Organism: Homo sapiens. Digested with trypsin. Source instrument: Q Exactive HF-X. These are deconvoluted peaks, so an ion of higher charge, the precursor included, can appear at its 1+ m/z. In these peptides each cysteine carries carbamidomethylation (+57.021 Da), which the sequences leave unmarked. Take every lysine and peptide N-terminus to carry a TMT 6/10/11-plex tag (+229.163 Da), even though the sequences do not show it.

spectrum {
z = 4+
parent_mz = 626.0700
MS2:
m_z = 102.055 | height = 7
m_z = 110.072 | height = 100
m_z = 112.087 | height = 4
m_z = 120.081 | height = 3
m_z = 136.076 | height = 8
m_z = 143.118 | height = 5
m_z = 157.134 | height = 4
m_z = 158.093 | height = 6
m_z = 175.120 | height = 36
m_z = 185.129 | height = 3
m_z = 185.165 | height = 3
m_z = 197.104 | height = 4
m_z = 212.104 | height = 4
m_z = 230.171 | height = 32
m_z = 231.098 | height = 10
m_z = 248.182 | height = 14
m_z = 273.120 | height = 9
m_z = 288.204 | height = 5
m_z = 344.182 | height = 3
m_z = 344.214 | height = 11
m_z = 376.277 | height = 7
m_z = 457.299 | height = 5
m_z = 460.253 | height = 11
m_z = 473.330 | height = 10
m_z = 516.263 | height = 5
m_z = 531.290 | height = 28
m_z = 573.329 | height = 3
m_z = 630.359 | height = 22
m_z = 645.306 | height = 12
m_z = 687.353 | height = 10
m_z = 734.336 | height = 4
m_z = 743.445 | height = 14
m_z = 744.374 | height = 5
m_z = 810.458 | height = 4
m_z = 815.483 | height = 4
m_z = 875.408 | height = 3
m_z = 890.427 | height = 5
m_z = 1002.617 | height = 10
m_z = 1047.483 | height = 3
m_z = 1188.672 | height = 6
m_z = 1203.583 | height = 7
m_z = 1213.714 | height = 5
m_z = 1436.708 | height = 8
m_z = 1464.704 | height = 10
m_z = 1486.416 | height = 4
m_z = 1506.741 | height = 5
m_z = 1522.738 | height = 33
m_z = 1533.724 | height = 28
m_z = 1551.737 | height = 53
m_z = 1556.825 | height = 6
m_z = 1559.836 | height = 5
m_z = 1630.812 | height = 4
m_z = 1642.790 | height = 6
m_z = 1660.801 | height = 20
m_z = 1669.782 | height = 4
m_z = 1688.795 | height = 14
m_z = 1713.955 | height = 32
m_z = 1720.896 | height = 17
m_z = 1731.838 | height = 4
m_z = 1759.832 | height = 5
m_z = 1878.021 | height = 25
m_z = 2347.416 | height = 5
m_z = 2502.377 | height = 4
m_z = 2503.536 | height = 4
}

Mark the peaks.
110.072 -> Imm-H | 112.087 -> Imm-R-17 | 136.076 -> Imm-Y | 157.134 -> internal-AL-28 | 158.093 -> y1-17 | 175.120 -> y1 | 185.129 -> internal-AL | 230.171 -> cleaved tag | 273.120 -> y2-17 | 344.214 -> b1 | 457.299 -> b2 | 460.253 -> y4 | 531.290 -> y5 | 630.359 -> y6 | 687.353 -> b4 | 743.445 -> y7 | 744.374 -> b5 | 1047.483 -> b8 | 1203.583 -> b9 | 1669.782 -> b13-18

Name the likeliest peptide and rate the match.
NIDDGTSDRPYSHALVAGIDR
Probability: 0.99

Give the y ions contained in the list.
y1, y4, y5, y6 and y7.

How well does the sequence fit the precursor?
Error 0.0 ppm vs. calculated m/z 626.0700.

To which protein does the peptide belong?
Large ribosomal subunit protein eL27 (RPL27, P61353), residues 28 to 48.